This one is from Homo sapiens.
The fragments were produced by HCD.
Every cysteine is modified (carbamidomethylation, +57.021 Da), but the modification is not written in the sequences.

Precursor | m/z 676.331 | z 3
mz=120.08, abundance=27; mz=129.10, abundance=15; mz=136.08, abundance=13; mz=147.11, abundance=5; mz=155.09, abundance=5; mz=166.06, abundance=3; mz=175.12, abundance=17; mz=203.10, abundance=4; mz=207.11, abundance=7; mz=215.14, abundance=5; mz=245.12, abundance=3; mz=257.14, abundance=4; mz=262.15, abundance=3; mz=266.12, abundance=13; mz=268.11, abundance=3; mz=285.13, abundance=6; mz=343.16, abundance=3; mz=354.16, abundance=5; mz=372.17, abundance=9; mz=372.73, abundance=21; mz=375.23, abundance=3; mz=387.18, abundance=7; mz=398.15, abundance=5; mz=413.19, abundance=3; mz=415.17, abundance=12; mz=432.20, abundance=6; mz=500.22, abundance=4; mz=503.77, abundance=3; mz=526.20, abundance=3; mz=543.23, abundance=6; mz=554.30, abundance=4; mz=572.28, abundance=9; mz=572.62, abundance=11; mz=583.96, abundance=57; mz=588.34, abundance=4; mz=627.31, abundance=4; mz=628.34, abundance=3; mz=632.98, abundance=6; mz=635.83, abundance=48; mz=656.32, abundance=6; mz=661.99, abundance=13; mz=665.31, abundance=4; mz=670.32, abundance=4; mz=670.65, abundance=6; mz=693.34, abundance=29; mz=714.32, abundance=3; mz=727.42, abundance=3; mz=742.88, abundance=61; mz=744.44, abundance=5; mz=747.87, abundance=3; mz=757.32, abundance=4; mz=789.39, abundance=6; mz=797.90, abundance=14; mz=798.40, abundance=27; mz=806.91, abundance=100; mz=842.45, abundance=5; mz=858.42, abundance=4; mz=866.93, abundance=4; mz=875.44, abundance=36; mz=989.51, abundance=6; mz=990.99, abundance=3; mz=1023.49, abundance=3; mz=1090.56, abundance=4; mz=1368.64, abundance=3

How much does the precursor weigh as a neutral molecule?
A neutral mass of 2025.971 Da follows from (m/z − 1.00728) × 3.

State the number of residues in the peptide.
It has 16 residues.

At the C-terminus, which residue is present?
Arginine, i.e. R.

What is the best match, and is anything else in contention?
[+43.0058]-SFHQVDYTFDRNVLSR
Match probability: 0.99

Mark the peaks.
{"120.08": "immonium F", "136.08": "immonium Y", "175.12": "y1", "245.12": "y2-NH3", "257.14": "int. FH-CO", "262.15": "y2", "266.12": "int. HQ", "285.13": "int. FH", "343.16": "int. QVD", "372.73": "y6++", "375.23": "y3", "387.18": "a3", "413.19": "int. FHQ", "415.17": "b3", "503.77": "y8++", "526.20": "b4-NH3", "543.23": "b4", "554.30": "y9++", "583.96": "y14+++", "588.34": "y5", "627.31": "y10-NH3++", "632.98": "y15+++", "635.83": "y10++", "670.32": "precursor-H2O+++", "670.65": "precursor-NH3+++", "693.34": "y11++", "727.42": "y6-NH3", "742.88": "y12++", "744.44": "y6", "757.32": "b6", "797.90": "y13-H2O++", "798.40": "y13-NH3++", "806.91": "y13++", "842.45": "y7-NH3", "866.93": "y14-NH3++", "875.44": "y14++", "989.51": "y8-NH3", "1090.56": "y9-NH3", "1368.64": "y11-NH3"}